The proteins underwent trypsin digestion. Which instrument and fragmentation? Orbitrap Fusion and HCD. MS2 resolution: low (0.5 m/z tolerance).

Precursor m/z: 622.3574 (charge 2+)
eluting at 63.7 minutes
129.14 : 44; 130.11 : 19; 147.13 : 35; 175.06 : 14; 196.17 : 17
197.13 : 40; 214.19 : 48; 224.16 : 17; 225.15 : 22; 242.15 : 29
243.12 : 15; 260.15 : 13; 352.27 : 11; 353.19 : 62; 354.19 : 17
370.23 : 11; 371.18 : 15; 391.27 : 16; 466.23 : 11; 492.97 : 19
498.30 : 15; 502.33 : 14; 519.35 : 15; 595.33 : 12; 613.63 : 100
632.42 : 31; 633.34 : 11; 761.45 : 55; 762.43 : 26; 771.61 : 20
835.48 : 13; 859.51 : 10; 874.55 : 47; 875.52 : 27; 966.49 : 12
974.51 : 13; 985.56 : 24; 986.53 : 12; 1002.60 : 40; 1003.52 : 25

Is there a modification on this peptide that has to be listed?
No modifications to list.

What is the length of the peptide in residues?
It has 10 residues.

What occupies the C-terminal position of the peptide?
K = lysine.

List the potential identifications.
QLQIELQMIK - firm, 99%

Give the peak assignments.
y1 (147.13) | y2 (260.15) | y3 (391.27) | y4 (519.35) | y5 (632.42) | y6 (761.45) | y7 (874.55) | y8 (1002.60) | b2 (242.15) | b3 (370.23) | y1-H2O (129.14) | y8-NH3 (985.56) | b2-H2O (224.16) | b2-NH3 (225.15) | b3-H2O (352.27) | b3-NH3 (353.19) | b4-NH3 (466.23) | b5-NH3 (595.33) | b7-H2O (835.48) | b8-H2O (966.49) | a2 (214.19) | prec-H2O(2+) (613.63) | b3-NH3 M+1 (354.19) | y5 M+1 (633.34) | y6 M+1 (762.43) | y7 M+1 (875.52) | y8-NH3 M+1 (986.53) | y8 M+1 (1003.52)

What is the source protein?
Protein Daple (Ccdc88c, Q6VGS5), residues 987 to 996; it is shared, with other genes numbering 1.

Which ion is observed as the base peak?
You are looking at prec-H2O(2+) at m/z 613.63, which corresponds to the whole peptide after loss of water.

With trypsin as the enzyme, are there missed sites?
No missed sites.

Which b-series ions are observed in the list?
b2 and b3.